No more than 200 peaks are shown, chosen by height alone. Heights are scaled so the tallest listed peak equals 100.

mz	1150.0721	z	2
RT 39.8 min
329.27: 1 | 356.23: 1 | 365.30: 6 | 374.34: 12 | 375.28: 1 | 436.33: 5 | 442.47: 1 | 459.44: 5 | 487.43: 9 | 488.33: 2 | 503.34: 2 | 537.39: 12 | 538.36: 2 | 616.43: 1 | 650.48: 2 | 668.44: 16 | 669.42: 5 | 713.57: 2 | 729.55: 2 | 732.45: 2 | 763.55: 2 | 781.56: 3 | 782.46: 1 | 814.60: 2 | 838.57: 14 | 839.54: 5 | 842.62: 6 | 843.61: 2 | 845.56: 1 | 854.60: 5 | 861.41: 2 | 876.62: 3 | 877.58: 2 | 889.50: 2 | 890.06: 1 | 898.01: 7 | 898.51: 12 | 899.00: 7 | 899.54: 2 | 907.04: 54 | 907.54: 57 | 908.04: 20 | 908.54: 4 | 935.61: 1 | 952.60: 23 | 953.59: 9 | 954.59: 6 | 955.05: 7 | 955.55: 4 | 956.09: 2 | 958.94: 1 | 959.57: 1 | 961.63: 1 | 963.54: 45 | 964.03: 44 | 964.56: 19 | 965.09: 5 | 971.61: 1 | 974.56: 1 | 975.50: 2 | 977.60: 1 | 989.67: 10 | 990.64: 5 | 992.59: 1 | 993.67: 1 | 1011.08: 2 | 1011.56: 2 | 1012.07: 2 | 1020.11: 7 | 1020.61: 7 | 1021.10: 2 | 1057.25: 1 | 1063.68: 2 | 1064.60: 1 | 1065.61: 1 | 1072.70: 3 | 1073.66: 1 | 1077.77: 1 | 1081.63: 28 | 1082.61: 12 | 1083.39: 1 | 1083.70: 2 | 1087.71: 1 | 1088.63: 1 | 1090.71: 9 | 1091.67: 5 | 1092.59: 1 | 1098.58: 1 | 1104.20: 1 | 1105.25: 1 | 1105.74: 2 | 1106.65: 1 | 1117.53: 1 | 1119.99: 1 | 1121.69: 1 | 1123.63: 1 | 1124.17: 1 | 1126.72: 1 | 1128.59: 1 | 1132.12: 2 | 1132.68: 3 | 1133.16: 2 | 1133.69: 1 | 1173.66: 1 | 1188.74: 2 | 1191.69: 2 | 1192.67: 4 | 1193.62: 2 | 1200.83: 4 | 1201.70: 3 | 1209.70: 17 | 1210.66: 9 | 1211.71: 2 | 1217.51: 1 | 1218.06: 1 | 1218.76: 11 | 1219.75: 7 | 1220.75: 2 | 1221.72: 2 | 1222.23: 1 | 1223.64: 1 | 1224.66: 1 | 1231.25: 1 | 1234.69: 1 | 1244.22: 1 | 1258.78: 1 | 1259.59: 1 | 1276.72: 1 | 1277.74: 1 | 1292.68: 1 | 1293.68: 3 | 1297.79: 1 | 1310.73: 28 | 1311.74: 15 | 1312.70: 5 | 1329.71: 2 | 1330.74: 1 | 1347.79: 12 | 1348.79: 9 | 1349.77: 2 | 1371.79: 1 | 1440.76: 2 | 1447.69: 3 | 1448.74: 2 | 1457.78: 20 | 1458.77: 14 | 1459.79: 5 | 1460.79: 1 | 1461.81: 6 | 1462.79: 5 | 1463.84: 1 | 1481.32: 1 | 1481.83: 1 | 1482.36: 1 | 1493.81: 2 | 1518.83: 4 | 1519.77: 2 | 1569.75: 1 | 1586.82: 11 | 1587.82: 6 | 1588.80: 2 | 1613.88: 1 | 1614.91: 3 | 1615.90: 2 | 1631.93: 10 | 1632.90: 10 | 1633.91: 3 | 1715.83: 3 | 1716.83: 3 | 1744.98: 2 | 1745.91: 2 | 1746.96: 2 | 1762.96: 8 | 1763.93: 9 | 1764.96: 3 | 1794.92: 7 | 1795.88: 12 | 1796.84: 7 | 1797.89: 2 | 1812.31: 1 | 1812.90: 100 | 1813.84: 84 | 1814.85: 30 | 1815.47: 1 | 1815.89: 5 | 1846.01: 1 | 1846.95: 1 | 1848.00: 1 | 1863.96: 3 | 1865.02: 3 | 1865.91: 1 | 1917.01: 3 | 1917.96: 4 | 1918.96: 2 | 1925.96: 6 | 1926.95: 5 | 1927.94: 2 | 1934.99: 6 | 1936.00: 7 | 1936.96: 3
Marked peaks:
* 365.30 = y3
* 374.34 = b3
* 375.28 = b3 iso1
* 436.33 = y4
* 459.44 = a4
* 487.43 = b4
* 488.33 = b4 iso1
* 537.39 = y5
* 538.36 = y5 iso1
* 668.44 = y6
* 669.42 = y6 iso1
* 713.57 = b6
* 763.55 = y7-18
* 781.56 = y7
* 782.46 = y7 iso1
* 838.57 = y8
* 839.54 = y8 iso1
* 842.62 = b7
* 843.61 = b7 iso1
* 907.04 = y16^2+
* 952.60 = y9
* 953.59 = y9 iso1
* 963.54 = y17^2+
* 989.67 = b8
* 990.64 = b8 iso1
* 1020.11 = y18^2+
* 1063.68 = y10-18
* 1072.70 = b9-18
* 1073.66 = b9-18 iso1
* 1081.63 = y10
* 1082.61 = y10 iso1
* 1090.71 = b9
* 1091.67 = b9 iso1
* 1192.67 = y11-17
* 1193.62 = y11-17 iso1
* 1200.83 = b10-18
* 1209.70 = y11
* 1210.66 = y11 iso1
* 1218.76 = b10
* 1219.75 = b10 iso1
* 1293.68 = y12-17
* 1310.73 = y12
* 1311.74 = y12 iso1
* 1347.79 = b11
* 1348.79 = b11 iso1
* 1440.76 = y13-17
* 1457.78 = y13
* 1458.77 = y13 iso1
* 1461.81 = b12
* 1462.79 = b12 iso1
* 1518.83 = b13
* 1519.77 = b13 iso1
* 1586.82 = y14
* 1587.82 = y14 iso1
* 1614.91 = b14-17
* 1615.90 = b14-17 iso1
* 1631.93 = b14
* 1632.90 = b14 iso1
* 1715.83 = y15
* 1716.83 = y15 iso1
* 1745.91 = b15-17
* 1746.96 = b15-17 iso1
* 1762.96 = b15
* 1763.93 = b15 iso1
* 1794.92 = y16-18
* 1795.88 = y16-17
* 1796.84 = y16-17 iso1
* 1812.90 = y16
* 1813.84 = y16 iso1
* 1863.96 = b16
* 1865.02 = b16 iso1
* 1917.01 = b17-18
* 1917.96 = b17-17
* 1918.96 = b17-17 iso1
* 1925.96 = y17
* 1926.95 = y17 iso1
* 1934.99 = b17
* 1936.00 = b17 iso1
Rank 1: FIILPEEFTQENGLMTASMK [99%]
Molecular formula: C103H163N23O32S2; Monoisotopic mass: 2298.1276 Da; Precursor error: +0.9 ppm; Intensity explained: 66%; Bond coverage: 16 of 19; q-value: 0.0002

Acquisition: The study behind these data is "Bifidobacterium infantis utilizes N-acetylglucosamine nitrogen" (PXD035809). Organisms in this study: Bifidobacterium longum subsp. infantis and Bifidobacterium longum subsp. infantis ATCC 15697 = JCM 1222 = DSM 20088. Mid-exponential cell pellets, PBS-washed, lysed in SDS and sonicated; S-Trap reduction, alkylation and trypsin digestion; ZipTip C18 cleanup; Easy-nLC 1000 nanoLC on Orbitrap Fusion, label-free, PEAKS search with 15N as a variable modification. Experimental condition: strain: ATCC 15697 (UMA 272); material: cells; medium: modified MRS with L-cysteine 0.03% only; time: mid-exponential phase. The digestion used trypsin. Spectrometer: Orbitrap Fusion. Low-resolution MS/MS; allow 0.5 m/z on fragment masses.